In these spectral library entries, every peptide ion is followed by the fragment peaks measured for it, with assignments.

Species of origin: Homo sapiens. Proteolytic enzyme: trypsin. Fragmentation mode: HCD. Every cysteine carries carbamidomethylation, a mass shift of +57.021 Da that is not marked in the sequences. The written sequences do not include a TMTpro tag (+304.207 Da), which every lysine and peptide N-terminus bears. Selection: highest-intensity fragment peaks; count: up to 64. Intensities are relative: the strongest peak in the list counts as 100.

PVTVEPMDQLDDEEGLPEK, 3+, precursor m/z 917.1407
'110.071': 6
'175.118': 3
'199.108': 3 int. EP-CO
'201.105': 3 int. PM-CO
'227.102': 2 int. EP
'229.100': 4 int. PM
'230.171': 5
'231.061': 2 int. DD
'233.180': 2
'241.082': 2
'244.093': 5 int. DQ
'245.076': 4 int. DE
'298.103': 2 int. EEG-H2O
'305.215': 6 whole tag
'316.113': 2 int. EEG
'323.225': 2
'339.212': 13 y3 2+
'342.225': 2
'344.126': 11 int. PMD
'357.176': 2 int. DQL
'361.154': 7
'374.214': 5
'388.288': 2
'451.320': 24 y1
'464.278': 2
'472.184': 14 int. PMDQ
'473.341': 5 a2
'501.336': 17 b2
'580.362': 10 y2
'584.372': 5 b3-H2O
'585.269': 3 int. PMDQL
'602.383': 20 b3
'635.351': 5
'666.032': 2
'671.705': 10
'673.456': 4 a4
'676.415': 4
'677.415': 100 y3
'681.036': 15
'683.440': 7 b4-H2O
'700.297': 5 int. PMDQLD
'701.451': 26 b4
'707.882': 2
'708.382': 2
'709.399': 3
'718.731': 6
'751.754': 4
'790.499': 4 y4
'798.299': 2
'802.498': 6 a5
'804.479': 7
'815.322': 6
'829.493': 3
'830.493': 84 b5
'847.521': 8 y5
'874.438': 3
'927.547': 2 b6
'952.523': 4
'976.564': 3 y6
'1058.586': 6 b7
'1173.613': 7 b8
'1301.671': 5 b9
'1302.672': 5 b9 iso1
'1530.780': 2
Assignment confidence: 99%